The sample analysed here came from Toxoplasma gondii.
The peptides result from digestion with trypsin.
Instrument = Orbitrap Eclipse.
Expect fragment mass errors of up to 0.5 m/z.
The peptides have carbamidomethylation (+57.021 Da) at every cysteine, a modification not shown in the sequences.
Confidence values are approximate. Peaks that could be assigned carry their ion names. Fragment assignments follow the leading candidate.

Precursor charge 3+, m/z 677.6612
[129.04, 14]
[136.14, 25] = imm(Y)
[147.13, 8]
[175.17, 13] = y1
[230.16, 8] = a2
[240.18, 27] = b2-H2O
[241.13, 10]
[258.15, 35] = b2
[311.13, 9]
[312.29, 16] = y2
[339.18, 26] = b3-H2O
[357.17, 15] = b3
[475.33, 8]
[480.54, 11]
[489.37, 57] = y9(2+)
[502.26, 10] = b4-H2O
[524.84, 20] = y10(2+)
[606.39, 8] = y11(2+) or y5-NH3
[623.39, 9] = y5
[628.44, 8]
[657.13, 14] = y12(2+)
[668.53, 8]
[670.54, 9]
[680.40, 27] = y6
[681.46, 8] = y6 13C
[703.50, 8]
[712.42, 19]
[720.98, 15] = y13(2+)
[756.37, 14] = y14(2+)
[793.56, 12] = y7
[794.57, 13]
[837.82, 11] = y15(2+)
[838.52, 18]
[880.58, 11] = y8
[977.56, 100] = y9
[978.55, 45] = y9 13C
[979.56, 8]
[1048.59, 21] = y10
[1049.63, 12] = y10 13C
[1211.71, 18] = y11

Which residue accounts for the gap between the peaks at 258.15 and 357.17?
The match is valine (V): gap 99.02, residue mass 99.07.

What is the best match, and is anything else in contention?
EQVYAQTYAPSLGSSHHR 99%

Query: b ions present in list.
b2 and b3.